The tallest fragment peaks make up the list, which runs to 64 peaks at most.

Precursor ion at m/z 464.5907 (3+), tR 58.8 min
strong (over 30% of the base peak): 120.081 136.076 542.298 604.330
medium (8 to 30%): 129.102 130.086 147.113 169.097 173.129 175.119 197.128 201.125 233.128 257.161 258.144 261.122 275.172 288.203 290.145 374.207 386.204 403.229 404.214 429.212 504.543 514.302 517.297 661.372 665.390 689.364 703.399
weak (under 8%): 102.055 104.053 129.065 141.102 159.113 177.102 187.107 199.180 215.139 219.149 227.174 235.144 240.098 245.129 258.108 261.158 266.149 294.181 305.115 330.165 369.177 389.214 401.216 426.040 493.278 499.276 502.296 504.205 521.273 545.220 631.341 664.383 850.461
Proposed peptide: PAPYLFVSLEQK (99%)
Modifications: none
Formula: C67H102N14O18
Calculated mass: 1390.7497 Da
Backbone bonds with an ion: 10 of 11
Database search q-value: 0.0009
Species: Psylliodes chrysocephalus
Residues whose order the peaks leave open: P1-A2
Matched peaks: 102.055 [imm. E] | 120.081 [imm. F] | 129.102 [y1-H2O] | 130.086 [y1-NH3] | 136.076 [imm. Y] | 141.102 [a2] | 147.113 [y1] | 159.113 [int VS-CO] | 169.097 [b2] | 173.129 [int SL-CO] | 187.107 [int VS] | 201.125 [int SL] | 233.128 [int PY-CO] | 240.098 [int EQ-H2O] | 257.161 [y2-H2O] | 258.108 [int EQ] | 258.144 [y2-NH3] | 261.122 [int PY] | 261.158 [int LF] | 266.149 [b3] | 275.172 [y2] | 330.165 [int SLE] | 374.207 [int PYL] | 386.204 [y3-H2O] | 401.216 [a4] | 404.214 [y3] | 429.212 [b4] | 514.302 [a5] | 517.297 [y4] | 521.273 [int PYLF] | 542.298 [b5] | 604.330 [y5] | 661.372 [a6] | 689.364 [b6] | 703.399 [y6] | 850.461 [y7]

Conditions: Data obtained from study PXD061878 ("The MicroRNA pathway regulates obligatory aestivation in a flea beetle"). Sample species: Psylliodes chrysocephalus. Sample details: material: whole body, adult females (pool of 4). The proteins had been digested by trypsin. Instrument: Q Exactive (fragmentation by HCD).